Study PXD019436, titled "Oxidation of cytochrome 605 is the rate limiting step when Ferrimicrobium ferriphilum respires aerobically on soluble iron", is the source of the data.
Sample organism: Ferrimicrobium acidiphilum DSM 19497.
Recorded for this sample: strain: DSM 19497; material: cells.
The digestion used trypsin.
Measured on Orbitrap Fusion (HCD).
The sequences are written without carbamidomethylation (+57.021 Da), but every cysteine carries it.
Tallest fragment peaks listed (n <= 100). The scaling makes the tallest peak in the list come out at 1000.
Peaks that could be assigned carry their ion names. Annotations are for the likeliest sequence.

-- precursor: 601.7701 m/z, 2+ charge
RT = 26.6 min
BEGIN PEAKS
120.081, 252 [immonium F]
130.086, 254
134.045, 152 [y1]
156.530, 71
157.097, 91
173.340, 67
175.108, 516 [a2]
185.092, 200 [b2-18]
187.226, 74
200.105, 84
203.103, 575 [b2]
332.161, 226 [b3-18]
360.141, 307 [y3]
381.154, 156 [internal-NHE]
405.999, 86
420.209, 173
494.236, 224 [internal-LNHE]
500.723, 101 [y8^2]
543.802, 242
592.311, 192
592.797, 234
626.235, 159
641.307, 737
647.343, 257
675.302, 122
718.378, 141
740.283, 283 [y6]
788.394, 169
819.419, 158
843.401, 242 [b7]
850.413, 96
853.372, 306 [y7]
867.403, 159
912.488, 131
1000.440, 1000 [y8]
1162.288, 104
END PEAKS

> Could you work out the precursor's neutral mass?
It is 1201.526 Da, since (m/z − 1.00728) × 2 gives that value.

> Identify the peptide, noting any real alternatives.
1. TTFLNHEPED (0.99)

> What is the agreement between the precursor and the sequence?
Calc. m/z 601.7698, error +0.4 ppm.

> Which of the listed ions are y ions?
y1, y3, y6, y7 and y8.